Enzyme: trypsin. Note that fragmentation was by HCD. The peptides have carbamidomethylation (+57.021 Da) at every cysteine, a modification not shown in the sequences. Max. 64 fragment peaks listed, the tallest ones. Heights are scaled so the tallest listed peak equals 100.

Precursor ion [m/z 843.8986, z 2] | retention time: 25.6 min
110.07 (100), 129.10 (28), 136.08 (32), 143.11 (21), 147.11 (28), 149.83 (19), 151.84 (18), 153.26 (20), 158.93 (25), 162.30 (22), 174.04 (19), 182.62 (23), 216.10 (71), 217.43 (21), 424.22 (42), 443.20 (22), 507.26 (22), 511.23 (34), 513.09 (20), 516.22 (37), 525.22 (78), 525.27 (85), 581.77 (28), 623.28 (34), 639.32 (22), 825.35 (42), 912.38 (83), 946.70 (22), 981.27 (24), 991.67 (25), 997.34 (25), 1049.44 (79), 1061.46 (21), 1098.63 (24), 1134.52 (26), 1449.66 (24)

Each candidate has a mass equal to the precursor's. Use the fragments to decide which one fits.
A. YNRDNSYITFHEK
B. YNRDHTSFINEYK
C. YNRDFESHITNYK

C, that is, YNRDFESHITNYK.

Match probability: 0.99
Assigned peaks:
* 110.07 = H immonium
* 129.10 = y1-H2O
* 136.08 = Y immonium
* 147.11 = y1
* 216.10 = internal TN
* 424.22 = y3
* 516.22 = b8-H2O^2
* 525.22 = b8^2
* 525.27 = y4
* 581.77 = b9^2
* 623.28 = b10-H2O^2
* 825.35 = b6
* 912.38 = b7
* 1049.44 = b8